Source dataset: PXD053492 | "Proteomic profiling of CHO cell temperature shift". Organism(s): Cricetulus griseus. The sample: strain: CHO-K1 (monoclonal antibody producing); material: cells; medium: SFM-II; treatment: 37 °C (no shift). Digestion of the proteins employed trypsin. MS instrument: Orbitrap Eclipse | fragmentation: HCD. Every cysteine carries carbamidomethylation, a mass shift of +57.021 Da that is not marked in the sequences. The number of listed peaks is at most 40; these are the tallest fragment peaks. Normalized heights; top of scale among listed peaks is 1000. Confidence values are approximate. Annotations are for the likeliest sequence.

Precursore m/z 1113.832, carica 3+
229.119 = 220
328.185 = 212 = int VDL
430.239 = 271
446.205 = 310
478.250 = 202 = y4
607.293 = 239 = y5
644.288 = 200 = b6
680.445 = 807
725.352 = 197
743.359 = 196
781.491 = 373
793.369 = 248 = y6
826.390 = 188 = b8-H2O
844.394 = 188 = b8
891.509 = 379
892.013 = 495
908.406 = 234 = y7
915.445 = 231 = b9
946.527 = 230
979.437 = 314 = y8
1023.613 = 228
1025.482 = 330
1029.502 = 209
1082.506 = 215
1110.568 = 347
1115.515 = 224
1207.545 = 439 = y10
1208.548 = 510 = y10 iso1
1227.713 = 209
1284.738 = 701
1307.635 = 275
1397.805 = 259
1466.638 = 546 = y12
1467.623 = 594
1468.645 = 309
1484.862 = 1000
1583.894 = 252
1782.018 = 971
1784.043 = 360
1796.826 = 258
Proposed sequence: TQADLDSLASECPGVETVCVDLADWETTEK
How sure: 90%
PTMs: only the fixed ones; Monoisotopic mass: 3338.4806 Da; Backbone bonds with an ion: 10 of 29; Precursor neutral mass: 3338.474 Da